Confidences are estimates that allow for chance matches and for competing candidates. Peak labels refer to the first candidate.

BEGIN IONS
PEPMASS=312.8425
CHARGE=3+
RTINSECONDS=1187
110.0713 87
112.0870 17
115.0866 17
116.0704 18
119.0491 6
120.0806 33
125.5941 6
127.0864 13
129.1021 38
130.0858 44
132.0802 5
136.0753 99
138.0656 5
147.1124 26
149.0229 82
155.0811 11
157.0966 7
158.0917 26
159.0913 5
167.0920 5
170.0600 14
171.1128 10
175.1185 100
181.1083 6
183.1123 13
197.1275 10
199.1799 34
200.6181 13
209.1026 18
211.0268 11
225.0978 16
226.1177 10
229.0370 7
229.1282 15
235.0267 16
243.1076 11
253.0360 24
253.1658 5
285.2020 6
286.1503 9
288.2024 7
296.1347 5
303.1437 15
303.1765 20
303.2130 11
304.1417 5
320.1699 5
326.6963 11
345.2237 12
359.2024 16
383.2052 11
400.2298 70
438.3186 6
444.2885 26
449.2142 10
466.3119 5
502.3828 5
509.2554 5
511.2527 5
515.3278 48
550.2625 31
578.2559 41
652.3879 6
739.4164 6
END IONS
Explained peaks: y1 at 175.1185, immonium H at 110.0713, b3 at 400.2298, y1-NH3 at 158.0917, y2 at 303.1765, immonium R-NH3 at 112.0870, b3^2 at 200.6181, b3-NH3 at 383.2052, y2-NH3 at 286.1503, b2 at 285.2020
Top candidate: RKDHPQR
Est. probability: 0.30
Alternative assignments: RKDHQPR 0.25
Two adjacent residues could be the other way round.
Looks chimeric with: VPSHAVVAR (3+), giving b2 at 197.1275, y3 at 345.2237, y4 at 444.2885, y5 at 515.3278, y6 at 652.3879, y7 at 739.4164

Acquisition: The study's record names Mycobacterium tuberculosis and Homo sapiens. Sample details: extract: FASP tryptic digest. For digestion, trypsin was used. For these measurements the instrument was Q Exactive and fragmentation was done by HCD.